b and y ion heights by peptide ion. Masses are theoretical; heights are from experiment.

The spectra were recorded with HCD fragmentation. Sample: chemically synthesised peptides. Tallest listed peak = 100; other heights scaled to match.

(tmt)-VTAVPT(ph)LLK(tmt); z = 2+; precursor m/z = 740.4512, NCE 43
  329.239 / 39 <b(1)>
  376.276 / 50 <y(1)>
  430.286 / 49 <b(2)>
  489.360 / 18 <y(2)>
  501.323 / 100 <b(3)>
  600.392 / 53 <b(4)>
  602.444 / 13 <y(3)>

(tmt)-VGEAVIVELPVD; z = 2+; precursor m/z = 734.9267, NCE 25
  233.113 / 3 <y(2)>
  330.166 / 100 <y(3)>
  443.250 / 10 <y(4)>
  671.361 / 1 <y(6)>
  685.408 / 12 <b(5)>
  798.492 / 21 <b(6)>
  897.561 / 12 <b(7)>
  1026.603 / 41 <b(8)>
  1139.687 / 67 <b(9)>

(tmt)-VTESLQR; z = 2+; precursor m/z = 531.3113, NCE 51
  175.119 / 100 <y(1)>
  303.178 / 8 <y(2)>
  329.239 / 34 <b(1)>
  416.262 / 7 <y(3)>
  430.286 / 18 <b(2)>
  503.294 / 11 <y(4)>
  559.329 / 50 <b(3)>
  632.336 / 5 <y(5)>
  646.361 / 24 <b(4)>

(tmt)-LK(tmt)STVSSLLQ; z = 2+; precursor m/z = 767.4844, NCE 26
  147.076 / 6 <y(1)>
  260.160 / 6 <y(2)>
  343.254 / 1 <b(1)>
  494.334 / 3 <b(5)^2>
  537.850 / 3 <b(6)^2>
  581.366 / 14 <b(7)^2>
  637.908 / 57 <b(8)^2>
  694.450 / 100 <b(9)^2>
  700.512 / 1 <b(2)>
  888.592 / 1 <b(4)>
  987.660 / 3 <b(5)>
  1074.692 / 2 <b(6)>
  1161.724 / 3 <b(7)>
  1191.715 / 1 <y(9)>
  1274.808 / 7 <b(8)>
  1387.892 / 6 <b(9)>

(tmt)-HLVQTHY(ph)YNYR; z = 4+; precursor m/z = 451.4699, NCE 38
  175.119 / 20 <y(1)>
  184.118 / 15 <b(1)^2>
  240.660 / 4 <b(2)^2>
  338.182 / 13 <y(2)>
  354.224 / 3 <b(4)^2>
  367.229 / 100 <b(1)>
  451.218 / 3 <b(8)^3>
  452.225 / 24 <y(3)>
  473.277 / 2 <b(6)^2>
  480.313 / 36 <b(2)>
  498.192 / 26 <y(6)^2>
  548.716 / 10 <y(7)^2>
  579.382 / 9 <b(3)>
  615.289 / 24 <y(4)>
  662.280 / 4 <y(9)^2>
  707.440 / 4 <b(4)>
  808.488 / 4 <b(5)>
  858.318 / 26 <y(5)>
  995.377 / 7 <y(6)>
  1096.425 / 7 <y(7)>

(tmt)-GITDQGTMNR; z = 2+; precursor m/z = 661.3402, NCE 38
  175.119 / 46 <y(1)>
  287.192 / 29 <b(1)>
  289.162 / 6 <y(2)>
  400.276 / 27 <b(2)>
  420.202 / 5 <y(3)>
  501.323 / 15 <b(3)>
  521.250 / 3 <y(4)>
  578.271 / 9 <y(5)>
  616.350 / 99 <b(4)>
  706.330 / 100 <y(6)>
  744.409 / 15 <b(5)>
  801.430 / 18 <b(6)>
  821.357 / 7 <y(7)>
  902.478 / 19 <b(7)>
  922.405 / 16 <y(8)>
  1033.519 / 6 <b(8)>
  1035.489 / 4 <y(9)>

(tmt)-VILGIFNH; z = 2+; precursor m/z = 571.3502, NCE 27
  156.077 / 100 <y(1)>
  270.120 / 45 <y(2)>
  329.239 / 10 <b(1)>
  417.188 / 25 <y(3)>
  442.323 / 10 <b(2)>
  530.272 / 1 <y(4)>
  555.407 / 13 <b(3)>
  587.294 / 6 <y(5)>
  612.428 / 24 <b(4)>
  700.378 / 4 <y(6)>
  725.512 / 56 <b(5)>
  813.462 / 4 <y(7)>
  872.581 / 44 <b(6)>
  986.624 / 63 <b(7)>

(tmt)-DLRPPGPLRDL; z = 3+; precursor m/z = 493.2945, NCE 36
  132.102 / 6 <y(1)>
  247.129 / 6 <y(2)>
  307.187 / 5 <y(5)^2>
  307.695 / 49 <b(3)^2>
  345.197 / 87 <b(1)>
  356.221 / 2 <b(4)^2>
  384.224 / 14 <y(7)^2>
  403.230 / 3 <y(3)>
  432.751 / 33 <y(8)^2>
  433.258 / 47 <b(6)^2>
  458.281 / 22 <b(2)>
  481.785 / 5 <b(7)^2>
  510.801 / 67 <y(9)^2>
  516.314 / 3 <y(4)>
  538.327 / 22 <b(8)^2>
  567.343 / 100 <y(10)^2>
  613.367 / 20 <y(5)>
  614.382 / 11 <b(3)>
  616.377 / 2 <b(9)^2>
  670.388 / 23 <y(6)>
  767.441 / 40 <y(7)>
  864.494 / 52 <y(8)>
  865.509 / 24 <b(6)>

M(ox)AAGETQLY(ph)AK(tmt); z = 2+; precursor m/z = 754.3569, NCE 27
  219.080 / 60 <b(2)>
  290.117 / 41 <b(3)>
  347.138 / 11 <b(4)>
  376.276 / 43 <y(1)>
  447.313 / 58 <y(2)>
  466.246 / 7 <y(5)^2>
  476.181 / 35 <b(5)>
  516.770 / 20 <y(6)^2>
  577.229 / 22 <b(6)>
  609.802 / 17 <y(8)^2>
  645.321 / 58 <y(9)^2>
  680.839 / 12 <y(10)^2>
  690.343 / 100 <y(3)>
  803.427 / 76 <y(4)>
  818.371 / 25 <b(8)>
  931.485 / 12 <y(5)>
  1032.533 / 73 <y(6)>
  1061.401 / 10 <b(9)>
  1132.438 / 8 <b(10)>
  1161.575 / 10 <y(7)>
  1218.597 / 41 <y(8)>
  1289.634 / 10 <y(9)>